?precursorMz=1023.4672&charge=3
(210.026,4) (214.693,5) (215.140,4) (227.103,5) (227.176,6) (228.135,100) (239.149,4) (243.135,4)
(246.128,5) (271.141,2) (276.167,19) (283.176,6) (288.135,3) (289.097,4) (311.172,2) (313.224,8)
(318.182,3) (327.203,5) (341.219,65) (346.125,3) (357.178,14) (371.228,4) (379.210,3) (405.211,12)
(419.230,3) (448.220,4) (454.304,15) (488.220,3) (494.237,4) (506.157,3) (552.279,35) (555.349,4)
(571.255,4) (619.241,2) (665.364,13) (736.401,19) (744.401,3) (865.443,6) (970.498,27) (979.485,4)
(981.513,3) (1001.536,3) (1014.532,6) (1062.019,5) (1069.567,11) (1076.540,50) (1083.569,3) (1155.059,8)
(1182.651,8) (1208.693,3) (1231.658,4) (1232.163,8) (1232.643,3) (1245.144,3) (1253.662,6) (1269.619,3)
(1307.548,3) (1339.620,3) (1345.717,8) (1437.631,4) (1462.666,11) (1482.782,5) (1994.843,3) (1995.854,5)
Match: LLITDEC[Carbamidomethyl]ISC[Carbamidomethyl]GAC[Carbamidomethyl]LPEC[Carbamidomethyl]PNEAIFETR, 0.90
Modified residues: carbamidomethylation on C7, carbamidomethylation on C10, carbamidomethylation on C13 and carbamidomethylation on C17
Molecular formula: C128H206N34O45S4
Calculated monoisotopic mass: 3067.3759 Da
Explained intensity: 30%
Cleavages seen: 10 of 25
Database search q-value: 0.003
Protein: Uncharacterized ferredoxin-like protein HI_0527 (NITINOP_0793, A0A0S4KRC3)
Residues the ladder does not order: I3-L14, P15-C17, T25-R26
Marked peaks:
- y9, 1076.540
- y4, 552.279
- y2, 276.167
- y6, 736.401
- y5, 665.364
- y3, 405.211
- y12, 1462.666
- y7, 865.443
- b2, 227.176
- int(C[Carbamidomethyl]GA), 289.097
- y8, 979.485
- int(TDEC[Carbamidomethyl]), 506.157
- int(TDE), 346.125

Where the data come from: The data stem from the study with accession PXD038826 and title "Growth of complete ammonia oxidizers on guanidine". The sample originates from Candidatus Nitrospira inopinata. Protein cleavage by trypsin. Spectra were recorded on Q Exactive HF using HCD fragmentation.